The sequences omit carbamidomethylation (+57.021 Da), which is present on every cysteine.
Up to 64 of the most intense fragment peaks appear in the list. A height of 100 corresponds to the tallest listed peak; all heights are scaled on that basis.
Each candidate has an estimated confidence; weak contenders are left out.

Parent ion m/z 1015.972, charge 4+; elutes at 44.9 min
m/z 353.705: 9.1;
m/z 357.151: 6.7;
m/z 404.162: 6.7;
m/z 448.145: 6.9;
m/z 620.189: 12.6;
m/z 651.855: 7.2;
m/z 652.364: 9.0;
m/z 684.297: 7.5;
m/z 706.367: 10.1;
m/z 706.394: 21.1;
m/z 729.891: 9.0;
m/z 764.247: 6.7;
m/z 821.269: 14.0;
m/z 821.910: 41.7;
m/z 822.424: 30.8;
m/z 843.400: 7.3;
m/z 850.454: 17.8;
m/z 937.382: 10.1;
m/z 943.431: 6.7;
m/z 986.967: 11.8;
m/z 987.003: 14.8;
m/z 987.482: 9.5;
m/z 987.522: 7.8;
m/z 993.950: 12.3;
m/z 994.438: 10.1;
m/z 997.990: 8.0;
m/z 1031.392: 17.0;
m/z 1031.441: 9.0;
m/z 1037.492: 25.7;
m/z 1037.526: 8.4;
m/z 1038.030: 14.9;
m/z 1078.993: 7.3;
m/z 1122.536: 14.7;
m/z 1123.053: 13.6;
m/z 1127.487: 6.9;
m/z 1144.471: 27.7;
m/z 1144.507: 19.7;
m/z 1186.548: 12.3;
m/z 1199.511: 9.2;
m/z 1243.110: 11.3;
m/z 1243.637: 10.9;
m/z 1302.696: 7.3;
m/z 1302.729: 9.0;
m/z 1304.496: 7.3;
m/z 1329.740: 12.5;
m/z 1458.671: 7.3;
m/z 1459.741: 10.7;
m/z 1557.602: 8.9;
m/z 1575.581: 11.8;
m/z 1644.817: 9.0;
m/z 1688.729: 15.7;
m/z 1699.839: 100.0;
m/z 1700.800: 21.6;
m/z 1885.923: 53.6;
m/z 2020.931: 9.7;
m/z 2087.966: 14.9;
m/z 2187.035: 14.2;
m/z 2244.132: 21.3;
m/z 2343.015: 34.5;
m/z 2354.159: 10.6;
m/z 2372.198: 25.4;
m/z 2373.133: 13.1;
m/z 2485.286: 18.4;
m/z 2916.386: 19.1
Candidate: DTCAGDSGGPLICDGVLQGITSWGPSPCGKPNVPGIYTR selected as M+1
How sure: toss-up, 50%
Also possible: DTCAGDSGGPLICDGVLQGITSWGPSPCGKPN(deam)VPGIYTR (long shot, 15%); DTCAGDSGGPLICDGVLQ(deam)GITSWGPSPCGKPNVPGIYTR (long shot, 10%)
Fragment annotation (first sequence):
m/z 353.705: 9.1 y6++;
m/z 357.151: 6.7 ?;
m/z 404.162: 6.7 ?;
m/z 448.145: 6.9 b4;
m/z 620.189: 12.6 b6;
m/z 651.855: 7.2 ?;
m/z 652.364: 9.0 ?;
m/z 684.297: 7.5 ?;
m/z 706.367: 10.1 ?;
m/z 706.394: 21.1 y6;
m/z 729.891: 9.0 y13++;
m/z 764.247: 6.7 b8;
m/z 821.269: 14.0 b9;
m/z 821.910: 41.7 y15++;
m/z 822.424: 30.8 ?;
m/z 843.400: 7.3 ?;
m/z 850.454: 17.8 ?;
m/z 937.382: 10.1 ?;
m/z 943.431: 6.7 ?;
m/z 986.967: 11.8 ?;
m/z 987.003: 14.8 y18++;
m/z 987.482: 9.5 ?;
m/z 987.522: 7.8 ?;
m/z 993.950: 12.3 ?;
m/z 994.438: 10.1 ?;
m/z 997.990: 8.0 ?;
m/z 1031.392: 17.0 b11;
m/z 1031.441: 9.0 ?;
m/z 1037.492: 25.7 ?;
m/z 1037.526: 8.4 y19++;
m/z 1038.030: 14.9 y19++ M+1;
m/z 1078.993: 7.3 ?;
m/z 1122.536: 14.7 ?;
m/z 1123.053: 13.6 ?;
m/z 1127.487: 6.9 ?;
m/z 1144.471: 27.7 ?;
m/z 1144.507: 19.7 b12;
m/z 1186.548: 12.3 ?;
m/z 1199.511: 9.2 ?;
m/z 1243.110: 11.3 ?;
m/z 1243.637: 10.9 ?;
m/z 1302.696: 7.3 ?;
m/z 1302.729: 9.0 ?;
m/z 1304.496: 7.3 ?;
m/z 1329.740: 12.5 ?;
m/z 1458.671: 7.3 ?;
m/z 1459.741: 10.7 ?;
m/z 1557.602: 8.9 b16-H2O;
m/z 1575.581: 11.8 ?;
m/z 1644.817: 9.0 ?;
m/z 1688.729: 15.7 b17;
m/z 1699.839: 100.0 y16;
m/z 1700.800: 21.6 ?;
m/z 1885.923: 53.6 y17;
m/z 2020.931: 9.7 ?;
m/z 2087.966: 14.9 b21;
m/z 2187.035: 14.2 ?;
m/z 2244.132: 21.3 y21;
m/z 2343.015: 34.5 b23-H2O;
m/z 2354.159: 10.6 y22-H2O;
m/z 2372.198: 25.4 y22;
m/z 2373.133: 13.1 ?;
m/z 2485.286: 18.4 y23;
m/z 2916.386: 19.1 y27

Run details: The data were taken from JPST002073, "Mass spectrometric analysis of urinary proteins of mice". Sample source (organism): Mus musculus. Experimental condition: material: urine. For digestion, trypsin was used. These spectra were measured on TripleTOF 5600.